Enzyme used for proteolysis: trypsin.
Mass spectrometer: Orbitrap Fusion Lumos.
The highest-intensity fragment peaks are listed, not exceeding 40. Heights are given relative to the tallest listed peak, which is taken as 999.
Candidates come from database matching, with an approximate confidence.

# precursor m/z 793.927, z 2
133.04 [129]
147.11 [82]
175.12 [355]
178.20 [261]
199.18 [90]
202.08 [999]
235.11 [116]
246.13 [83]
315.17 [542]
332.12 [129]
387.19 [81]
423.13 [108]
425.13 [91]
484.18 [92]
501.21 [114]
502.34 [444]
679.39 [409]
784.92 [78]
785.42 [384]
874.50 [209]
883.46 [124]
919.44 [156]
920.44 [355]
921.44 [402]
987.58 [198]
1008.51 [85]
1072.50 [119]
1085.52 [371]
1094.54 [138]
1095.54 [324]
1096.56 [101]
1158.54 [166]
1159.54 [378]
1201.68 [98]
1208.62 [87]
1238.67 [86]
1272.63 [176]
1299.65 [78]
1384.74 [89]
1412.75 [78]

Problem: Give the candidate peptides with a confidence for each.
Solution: NDRDVLGISDTLIR
Conf.: 0.99
Next best: none close

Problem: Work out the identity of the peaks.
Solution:
y1: 175.12
a2: 202.08
b4-NH3: 484.18
b4: 501.21
y4: 502.34
y12++: 679.39
precursor-H2O++: 784.92
precursor-NH3++: 785.42
y8: 874.50
b8: 883.46
y9: 987.58
b10: 1085.52
y11: 1201.68
b12: 1299.65
a13: 1384.74
b13: 1412.75

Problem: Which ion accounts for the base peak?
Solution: You are looking at a2 at m/z 202.08, which corresponds to the first 2 residues (ND), charge 1+, minus CO.

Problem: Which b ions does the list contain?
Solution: b4, b8, b10, b12 and b13.

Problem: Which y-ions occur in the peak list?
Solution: y1, y4, y8, y9, y11 and y12.

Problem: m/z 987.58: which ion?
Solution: Ion y9 is the peak at m/z 987.58: the last 9 residues (LGISDTLIR), charge 1+.